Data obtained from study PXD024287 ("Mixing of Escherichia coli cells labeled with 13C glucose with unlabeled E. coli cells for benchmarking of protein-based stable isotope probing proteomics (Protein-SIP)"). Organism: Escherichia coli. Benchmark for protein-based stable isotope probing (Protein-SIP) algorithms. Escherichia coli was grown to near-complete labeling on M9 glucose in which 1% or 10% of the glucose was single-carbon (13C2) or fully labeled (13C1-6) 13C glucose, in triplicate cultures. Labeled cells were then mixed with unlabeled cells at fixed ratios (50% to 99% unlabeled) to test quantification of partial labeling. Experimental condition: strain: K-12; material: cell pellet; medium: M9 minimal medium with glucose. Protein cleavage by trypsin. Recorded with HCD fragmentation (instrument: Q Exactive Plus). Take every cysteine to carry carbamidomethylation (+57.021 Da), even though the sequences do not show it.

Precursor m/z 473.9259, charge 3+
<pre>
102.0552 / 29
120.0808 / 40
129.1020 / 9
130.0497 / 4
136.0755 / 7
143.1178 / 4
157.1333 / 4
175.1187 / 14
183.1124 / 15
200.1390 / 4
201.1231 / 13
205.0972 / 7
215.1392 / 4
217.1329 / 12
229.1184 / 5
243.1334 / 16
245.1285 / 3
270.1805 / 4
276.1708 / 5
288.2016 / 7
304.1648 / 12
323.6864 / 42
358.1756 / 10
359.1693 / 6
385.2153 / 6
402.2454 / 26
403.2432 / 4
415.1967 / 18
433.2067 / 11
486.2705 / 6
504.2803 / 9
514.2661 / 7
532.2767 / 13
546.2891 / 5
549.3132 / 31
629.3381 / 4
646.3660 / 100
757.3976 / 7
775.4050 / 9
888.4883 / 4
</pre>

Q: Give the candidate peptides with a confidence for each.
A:
  EVFGVLEPFNIR (0.99)

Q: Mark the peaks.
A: y5 at 646.3660 | y5^2+ at 323.6864 | F immonium at 120.0808 | y4 at 549.3132 | a1 at 102.0552 | y3 at 402.2454 | b4-18 at 415.1967 | internal-LE at 243.1334 | y1 at 175.1187 | a2 at 201.1231 | b5 at 532.2767 | internal-VFG at 304.1648 | internal-PF-28 at 217.1329 | b4 at 433.2067 | b3-18 at 358.1756 | y6 at 775.4050 | a5 at 504.2803 | internal-FG at 205.0972 | y2 at 288.2016 | y6-18 at 757.3976 | b5-18 at 514.2661 | internal-PFN at 359.1693 | y3-17 at 385.2153 | b2 at 229.1184 | internal-LE-28 at 215.1392 | internal-GVL at 270.1805 | y7 at 888.4883 | y5-17 at 629.3381 | internal-PF at 245.1285